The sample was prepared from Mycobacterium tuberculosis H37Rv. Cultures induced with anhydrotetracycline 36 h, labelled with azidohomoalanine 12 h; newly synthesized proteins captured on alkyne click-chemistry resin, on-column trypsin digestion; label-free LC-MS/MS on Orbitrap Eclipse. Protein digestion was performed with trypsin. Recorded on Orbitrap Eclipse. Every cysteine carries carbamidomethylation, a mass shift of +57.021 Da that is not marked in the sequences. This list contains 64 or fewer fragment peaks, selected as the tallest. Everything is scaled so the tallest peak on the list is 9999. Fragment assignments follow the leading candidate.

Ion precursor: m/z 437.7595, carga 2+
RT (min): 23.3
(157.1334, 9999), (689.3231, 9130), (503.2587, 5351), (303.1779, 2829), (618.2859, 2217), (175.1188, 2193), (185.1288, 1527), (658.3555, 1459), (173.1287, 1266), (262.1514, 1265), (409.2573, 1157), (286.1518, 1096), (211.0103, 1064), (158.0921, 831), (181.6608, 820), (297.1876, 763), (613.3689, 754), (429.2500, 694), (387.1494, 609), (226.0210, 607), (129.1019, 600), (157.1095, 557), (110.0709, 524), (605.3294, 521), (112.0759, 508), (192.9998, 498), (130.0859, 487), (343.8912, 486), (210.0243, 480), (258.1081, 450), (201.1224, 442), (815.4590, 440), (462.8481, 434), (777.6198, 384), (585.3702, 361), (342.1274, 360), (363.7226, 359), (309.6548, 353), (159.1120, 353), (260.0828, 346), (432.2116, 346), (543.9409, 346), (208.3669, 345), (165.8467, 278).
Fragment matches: 175.1188 y_1 +R | 262.1514 y_2 +S | 605.3294 y_5 +ITE | 613.3689 b_5 | 157.1095 y_1-H2O | 158.0921 y_1-NH3 | 585.3702 a_5 | 429.2500 precursor-NH3^2
Plausible peptides:
1) RIITESR | 90%
Modifications: none; Calculated mass: 873.5032 Da; Precursor error: +1.4 ppm; Intensity explained: 13%; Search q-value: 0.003; Source protein: Enoyl-CoA hydratase EchA19 (echA1, P96404); Location: 214-220; Organism: Mycobacterium tuberculosis; Measured neutral mass: 873.504 Da; Order taken from the database: R1-I2, I3-E5